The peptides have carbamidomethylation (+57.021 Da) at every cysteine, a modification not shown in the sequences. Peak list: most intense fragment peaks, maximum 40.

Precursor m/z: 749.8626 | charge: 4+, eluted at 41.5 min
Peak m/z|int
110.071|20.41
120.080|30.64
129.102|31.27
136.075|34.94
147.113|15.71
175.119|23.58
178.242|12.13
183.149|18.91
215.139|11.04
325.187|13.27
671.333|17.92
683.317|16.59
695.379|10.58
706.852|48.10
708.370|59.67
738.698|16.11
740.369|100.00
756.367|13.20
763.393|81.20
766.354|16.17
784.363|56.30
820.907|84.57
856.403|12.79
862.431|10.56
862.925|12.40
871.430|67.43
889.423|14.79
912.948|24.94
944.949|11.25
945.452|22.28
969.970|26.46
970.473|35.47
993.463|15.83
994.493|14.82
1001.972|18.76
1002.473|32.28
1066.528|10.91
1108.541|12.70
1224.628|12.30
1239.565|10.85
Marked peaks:
175.119: y(1) +R
856.403: y(7)
671.333: y(11)²⁺
706.852: y(12)²⁺ +A
763.393: y(13)²⁺ +L
820.907: y(14)²⁺ +D
871.430: y(15)²⁺ +T
944.949: y(16)²⁺ +M(ox)
1001.972: y(17)²⁺ +N
784.363: b(7)
994.493: b(9) +PL
1108.541: b(10) +N
862.431: y(15)-H2O²⁺
862.925: y(15)-NH3²⁺
912.948: y(16)-CH4SO²⁺
969.970: y(17)-CH4SO²⁺
993.463: y(17)-NH3²⁺
766.354: b(7)-H2O
756.367: a(7)
325.187: int PLN
683.317: int PDIHGY
110.071: imm H
136.075: imm Y
945.452: y(16)²⁺ isotope
970.473: y(17)-CH4SO²⁺ isotope
1002.473: y(17)²⁺ isotope
Sequence: TPDIHGYPLNM(ox)TDLASRLEGTCYVTR, probability 0.90
Modifications: oxidation on M11
Precursor mass error: +1.5 ppm
Backbone bonds with an ion: 10 of 25
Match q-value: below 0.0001
Neutral mass: 2995.421 Da

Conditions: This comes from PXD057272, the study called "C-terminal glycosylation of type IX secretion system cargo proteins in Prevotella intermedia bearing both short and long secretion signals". The sample is from Prevotella intermedia ATCC 25611 = DSM 20706. Recorded for this sample: strain: ATCC 25611; medium: brain-heart infusion and tryptic soy broth with hemin, vitamin K and cysteine; time: 24 h growth. The protease here was trypsin. MS used: Orbitrap Fusion Lumos.